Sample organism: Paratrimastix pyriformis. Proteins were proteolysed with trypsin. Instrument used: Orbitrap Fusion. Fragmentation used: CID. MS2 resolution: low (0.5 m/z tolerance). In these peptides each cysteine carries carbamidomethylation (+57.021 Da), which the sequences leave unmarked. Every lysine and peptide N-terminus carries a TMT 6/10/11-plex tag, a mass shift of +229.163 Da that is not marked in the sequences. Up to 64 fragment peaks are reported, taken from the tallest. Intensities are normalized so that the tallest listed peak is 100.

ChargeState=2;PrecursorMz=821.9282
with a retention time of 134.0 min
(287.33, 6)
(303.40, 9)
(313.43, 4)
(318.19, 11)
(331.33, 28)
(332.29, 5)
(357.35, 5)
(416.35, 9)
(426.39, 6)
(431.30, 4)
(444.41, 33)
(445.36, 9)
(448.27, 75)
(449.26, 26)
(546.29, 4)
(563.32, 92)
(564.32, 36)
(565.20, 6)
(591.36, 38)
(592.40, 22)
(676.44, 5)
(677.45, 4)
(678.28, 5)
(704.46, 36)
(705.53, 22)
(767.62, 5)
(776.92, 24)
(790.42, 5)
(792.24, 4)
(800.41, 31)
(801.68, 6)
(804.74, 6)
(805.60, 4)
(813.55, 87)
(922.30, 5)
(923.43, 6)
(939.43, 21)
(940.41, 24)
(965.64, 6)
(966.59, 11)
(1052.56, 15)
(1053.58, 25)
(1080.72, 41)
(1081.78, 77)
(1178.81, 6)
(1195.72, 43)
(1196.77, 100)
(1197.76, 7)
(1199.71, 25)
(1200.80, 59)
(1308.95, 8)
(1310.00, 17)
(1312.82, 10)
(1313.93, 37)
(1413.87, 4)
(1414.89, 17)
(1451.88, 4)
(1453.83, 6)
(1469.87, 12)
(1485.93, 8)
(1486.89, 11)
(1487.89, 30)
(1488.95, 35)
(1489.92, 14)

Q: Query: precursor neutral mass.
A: 1641.842 Da = 2 × (m/z − 1.00728).

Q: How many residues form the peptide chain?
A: The peptide has 11 residues.

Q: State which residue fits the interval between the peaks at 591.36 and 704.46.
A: It works out to 113.10, which fits leucine or isoleucine (L/I) (residue mass 113.08).

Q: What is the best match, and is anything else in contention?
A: {"TIFINFDDICR": "99%"}

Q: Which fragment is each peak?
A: y4 (563.32), y3 (448.27), b8 (1195.72), b7 (1080.72), b3 (591.36), y4 iso1 (564.32), b4 (704.46), b2 (444.41), b1 (331.33), y3 iso1 (449.26), y9 (1199.71), y7 (939.43), y8 (1052.56), y2-NH3 (318.19), y10 (1312.82), b2 iso1 (445.36), a2 (416.35), a1 (303.40), b9 (1308.95), b5-NH3 (801.68), b8-NH3 (1178.81), b6 (965.64), b2-H2O (426.39), a4 (676.44), y5 (678.28), y4-NH3 (546.29), y3-NH3 (431.30), b10-NH3 (1451.88)

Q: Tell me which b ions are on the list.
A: b1, b2, b3, b4, b6, b7, b8 and b9.

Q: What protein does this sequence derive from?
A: Eukaryotic translation initiation factor 2 subunit beta (PAPYR_1563, A0ABQ8URW9), residues 109 to 119.